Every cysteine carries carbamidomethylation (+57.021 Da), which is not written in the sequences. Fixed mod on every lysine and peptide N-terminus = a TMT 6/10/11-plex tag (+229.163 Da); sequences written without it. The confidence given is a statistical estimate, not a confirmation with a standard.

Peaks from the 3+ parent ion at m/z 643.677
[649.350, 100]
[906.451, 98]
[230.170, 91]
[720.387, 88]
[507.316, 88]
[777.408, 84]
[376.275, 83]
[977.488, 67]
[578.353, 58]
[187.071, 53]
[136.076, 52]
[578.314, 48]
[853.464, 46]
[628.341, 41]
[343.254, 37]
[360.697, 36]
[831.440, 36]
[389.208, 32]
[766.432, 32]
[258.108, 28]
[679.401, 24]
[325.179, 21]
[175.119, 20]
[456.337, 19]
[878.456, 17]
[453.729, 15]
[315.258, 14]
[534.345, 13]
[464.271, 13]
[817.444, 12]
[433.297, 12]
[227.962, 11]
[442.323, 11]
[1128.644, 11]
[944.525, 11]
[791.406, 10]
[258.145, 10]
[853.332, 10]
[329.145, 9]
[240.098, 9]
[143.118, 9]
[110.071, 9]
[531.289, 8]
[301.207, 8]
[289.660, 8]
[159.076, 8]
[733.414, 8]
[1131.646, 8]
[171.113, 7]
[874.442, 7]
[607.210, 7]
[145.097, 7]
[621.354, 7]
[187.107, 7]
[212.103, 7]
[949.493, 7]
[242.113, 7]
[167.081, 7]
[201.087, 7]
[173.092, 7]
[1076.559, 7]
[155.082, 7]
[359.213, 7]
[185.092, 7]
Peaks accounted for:
y1	376.275
y2	507.316
y3	578.353
y4	679.401
y5	766.432
y6	853.464
b1	301.207
b2	464.271
b3	578.314
b4	649.350
b5	720.387
b6	777.408
b7	906.451
b8	977.488
b9	1076.559
a4	621.354
a7	878.456
a8	949.493
int AV-CO	143.118
int TA-CO	145.097
int TA-H2O	155.082
int GE-CO	159.076
int AV	171.113
int TA	173.092
int GE	187.071
int VS	187.107
int EA	201.087
int AGE-H2O	240.098
int AGE	258.108
int AVS	258.145
int AAGE	329.145
imm. Y	136.076
whole tag	230.170
Candidates: {"AYNAAGEAVSSTAMK": 0.99}
Backbone bonds with an ion: 14 of 14
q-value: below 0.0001
Protein's organism: Drosophila melanogaster

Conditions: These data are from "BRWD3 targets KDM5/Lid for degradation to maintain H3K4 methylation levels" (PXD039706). This one is from Drosophila melanogaster. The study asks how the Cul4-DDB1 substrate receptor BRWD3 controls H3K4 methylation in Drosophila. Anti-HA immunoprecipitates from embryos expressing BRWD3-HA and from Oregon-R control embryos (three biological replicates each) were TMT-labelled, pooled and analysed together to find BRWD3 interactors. Sample details: material: embryos; time: 18-24 h after egg laying; extract: anti-HA immunoprecipitation; mixed conditions: BRWD3-HA IP and Oregon-R control IP, 3 replicates each. Enzyme used for proteolysis: trypsin. The fragmentation method was HCD, and the measurements were made on Orbitrap Fusion.